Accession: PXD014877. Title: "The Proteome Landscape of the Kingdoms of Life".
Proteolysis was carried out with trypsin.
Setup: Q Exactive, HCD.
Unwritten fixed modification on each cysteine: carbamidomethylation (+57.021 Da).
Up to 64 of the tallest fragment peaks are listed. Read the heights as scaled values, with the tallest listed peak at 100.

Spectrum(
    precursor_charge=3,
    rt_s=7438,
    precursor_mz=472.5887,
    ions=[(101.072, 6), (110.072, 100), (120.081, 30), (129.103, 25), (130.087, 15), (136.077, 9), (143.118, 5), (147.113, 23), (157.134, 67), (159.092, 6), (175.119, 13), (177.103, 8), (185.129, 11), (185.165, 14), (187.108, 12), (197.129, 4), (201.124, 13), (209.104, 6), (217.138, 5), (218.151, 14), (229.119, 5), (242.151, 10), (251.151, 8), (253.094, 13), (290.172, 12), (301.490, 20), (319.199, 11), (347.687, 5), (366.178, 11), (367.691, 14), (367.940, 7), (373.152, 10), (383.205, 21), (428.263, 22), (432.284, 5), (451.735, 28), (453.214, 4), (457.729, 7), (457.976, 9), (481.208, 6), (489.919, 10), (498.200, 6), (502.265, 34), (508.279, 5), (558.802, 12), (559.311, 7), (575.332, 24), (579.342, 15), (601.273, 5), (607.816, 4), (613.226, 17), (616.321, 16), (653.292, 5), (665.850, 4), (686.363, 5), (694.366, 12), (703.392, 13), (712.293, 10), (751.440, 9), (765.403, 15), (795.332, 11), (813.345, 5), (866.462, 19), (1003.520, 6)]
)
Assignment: AIDLHDATFLTAK
Probability: 0.99
Modifications: none
Elemental formula: C64H102N16O20
Calculated mass: 1414.7456 Da
Mass error: -1.0 ppm
Taxon: Gallus gallus
Measured neutral mass: 1414.744 Da
Residues whose order the peaks leave open: A1-I2, A7-T8
Annotation:
imm. H	110.072
imm. F	120.081
y1-H2O	129.103
y1-NH3	130.087
y1	147.113
a2	157.134
b2	185.129
y2-NH3	201.124
y2	218.151
int(ID)	229.119
int(LH)	251.151
int(HD)	253.094
y3	319.199
int(DLH)	366.178
y4	432.284
int(DLHD)	481.208
y9++	502.265
y10++	558.802
y5	579.342
y11-NH3++	607.816
y11++	616.321
y7	751.440
y8	866.462
y9	1003.520